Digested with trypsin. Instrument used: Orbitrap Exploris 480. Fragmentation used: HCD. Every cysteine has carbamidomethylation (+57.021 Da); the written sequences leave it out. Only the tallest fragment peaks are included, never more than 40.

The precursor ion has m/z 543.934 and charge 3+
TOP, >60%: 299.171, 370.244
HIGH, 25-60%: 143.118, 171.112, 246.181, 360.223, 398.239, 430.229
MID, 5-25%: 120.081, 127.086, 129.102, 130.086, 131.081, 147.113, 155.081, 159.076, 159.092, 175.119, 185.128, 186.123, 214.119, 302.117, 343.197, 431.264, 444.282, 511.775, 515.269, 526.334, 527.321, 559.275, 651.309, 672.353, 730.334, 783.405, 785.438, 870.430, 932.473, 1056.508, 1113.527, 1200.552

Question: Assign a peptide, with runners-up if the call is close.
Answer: VASATSGWSSDHPSLK
ID confidence: confident, 99%
Also possible: n/a

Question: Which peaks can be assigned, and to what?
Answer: y1 147.113, y4 444.282, y7 783.405, y8 870.430, y9 1056.508, y10 1113.527, y11 1200.552, y12 2+ 651.309, b2 171.112, b5 430.229, y1-H2O 129.102, y1-NH3 130.086, a2 143.118, immonium W 159.092

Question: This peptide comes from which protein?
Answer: histidine kinase (pRL120718, Q1M399, Rhizobium johnstonii), residues 1568 to 1583 (other genes whose proteins hold it: 7).

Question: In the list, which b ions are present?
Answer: b2 and b5.

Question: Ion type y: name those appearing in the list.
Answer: y1, y4, y7, y8, y9, y10, y11 and y12.

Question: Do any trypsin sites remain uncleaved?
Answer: Missed sites: 0.